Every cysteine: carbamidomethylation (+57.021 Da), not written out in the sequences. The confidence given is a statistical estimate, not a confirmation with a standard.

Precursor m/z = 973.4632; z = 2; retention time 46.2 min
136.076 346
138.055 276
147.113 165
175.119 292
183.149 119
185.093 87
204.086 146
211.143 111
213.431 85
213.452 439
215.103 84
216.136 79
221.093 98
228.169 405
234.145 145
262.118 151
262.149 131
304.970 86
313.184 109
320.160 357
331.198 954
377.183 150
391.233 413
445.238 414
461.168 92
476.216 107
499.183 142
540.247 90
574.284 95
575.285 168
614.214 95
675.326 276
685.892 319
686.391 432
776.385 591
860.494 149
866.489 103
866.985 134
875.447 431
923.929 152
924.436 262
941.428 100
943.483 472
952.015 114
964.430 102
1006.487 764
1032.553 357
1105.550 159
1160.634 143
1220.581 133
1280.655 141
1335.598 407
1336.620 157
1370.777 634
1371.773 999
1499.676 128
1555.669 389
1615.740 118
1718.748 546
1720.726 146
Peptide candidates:
#1 VKYGYDDVMVTTENPSK	99%
PTMs: none
Monoisotopic mass: 1944.9139 Da
Share of listed intensity explained: 52%
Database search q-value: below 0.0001
Source protein: Vitellogenin domain-containing protein (DPMN_192633, A0A9D4BFA6)
Protein positions: 961-977
What each peak is:
136.076,Y immonium
147.113,y1
185.093,internal PS
211.143,b2-NH3
216.136,y2-H2O
221.093,internal YG
228.169,b2
234.145,y2
313.184,y3-H2O
331.198,y3
391.233,b3
445.238,y4
461.168,internal DDVM
499.183,internal YGYD
574.284,y5
675.326,y6
776.385,y7
875.447,y8
923.929,y16++
924.436,y16++ iso1
1006.487,y9
1105.550,y10
1220.581,y11
1335.598,y12
1555.669,y14
1615.740,b14
1718.748,y15
Probable co-eluting peptide: VDFNVPLKGDKITNTQR (2+, m/z 973.03): y1 175.119, b2 215.103, b4 476.216, b5 575.285, y7 860.494, y10 1160.634, y12 1370.777

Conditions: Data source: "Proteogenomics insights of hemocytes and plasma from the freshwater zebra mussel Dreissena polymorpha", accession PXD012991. Sample source (organism): Dreissena polymorpha. Enzyme: trypsin. Instrument used: Q Exactive.